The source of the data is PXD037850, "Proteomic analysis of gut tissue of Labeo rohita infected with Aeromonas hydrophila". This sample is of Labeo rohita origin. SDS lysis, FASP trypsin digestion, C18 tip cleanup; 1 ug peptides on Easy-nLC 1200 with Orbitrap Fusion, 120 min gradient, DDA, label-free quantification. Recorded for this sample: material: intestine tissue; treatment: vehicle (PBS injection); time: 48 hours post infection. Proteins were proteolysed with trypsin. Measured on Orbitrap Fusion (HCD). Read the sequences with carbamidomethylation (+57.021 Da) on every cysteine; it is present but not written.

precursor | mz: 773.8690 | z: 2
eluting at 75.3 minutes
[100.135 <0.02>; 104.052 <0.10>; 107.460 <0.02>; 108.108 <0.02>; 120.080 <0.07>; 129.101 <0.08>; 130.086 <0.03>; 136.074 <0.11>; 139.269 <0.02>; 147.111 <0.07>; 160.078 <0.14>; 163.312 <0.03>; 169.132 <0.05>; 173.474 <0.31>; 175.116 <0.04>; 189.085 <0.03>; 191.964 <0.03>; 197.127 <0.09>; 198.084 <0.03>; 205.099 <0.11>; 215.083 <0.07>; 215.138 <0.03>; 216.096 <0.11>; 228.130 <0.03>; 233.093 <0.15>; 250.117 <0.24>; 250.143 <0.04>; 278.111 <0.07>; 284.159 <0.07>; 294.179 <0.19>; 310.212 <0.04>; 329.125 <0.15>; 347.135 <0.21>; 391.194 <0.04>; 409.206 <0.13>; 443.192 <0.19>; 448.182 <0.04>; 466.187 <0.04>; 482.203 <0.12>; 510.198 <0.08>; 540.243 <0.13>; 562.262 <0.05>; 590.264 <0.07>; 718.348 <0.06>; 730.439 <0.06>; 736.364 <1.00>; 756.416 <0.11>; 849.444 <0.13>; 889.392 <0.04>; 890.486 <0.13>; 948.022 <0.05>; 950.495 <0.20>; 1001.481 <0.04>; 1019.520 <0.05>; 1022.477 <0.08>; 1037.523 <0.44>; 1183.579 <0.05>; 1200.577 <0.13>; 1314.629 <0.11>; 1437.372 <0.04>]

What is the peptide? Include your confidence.
MTNYSTIPVMDFK - 0.99

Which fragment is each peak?
104.052 = immonium M | 120.080 = immonium F | 129.101 = y1-18 | 130.086 = y1-17 | 136.074 = immonium Y | 147.111 = y1 | 169.132 = internal PV-28 | 189.085 = internal ST | 197.127 = internal PV | 198.084 = internal TN-18 | 205.099 = a2 | 215.083 = b2-18 | 215.138 = internal TI | 216.096 = internal TN | 233.093 = b2 | 250.117 = internal NY-28 | 278.111 = internal NY | 294.179 = y2 | 310.212 = internal IPV | 329.125 = b3-18 | 347.135 = b3 | 391.194 = y3-18 | 409.206 = y3 | 443.192 = internal PVMD | 466.187 = internal TNYS | 482.203 = a4 | 510.198 = b4 | 540.243 = y4 | 718.348 = y6-18 | 736.364 = y6 | 849.444 = y7 | 950.495 = y8 | 1019.520 = y9-18 | 1037.523 = y9 | 1200.577 = y10 | 1314.629 = y11

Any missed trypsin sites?
It has none.

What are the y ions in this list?
y1, y2, y3, y4, y6, y7, y8, y9, y10 and y11.

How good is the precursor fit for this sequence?
The theoretical value, m/z 773.8676, yields a relative error of +1.8 ppm.

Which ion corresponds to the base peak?
The peak at m/z 736.364 is y6: the last 6 residues (PVMDFK), charge 1+.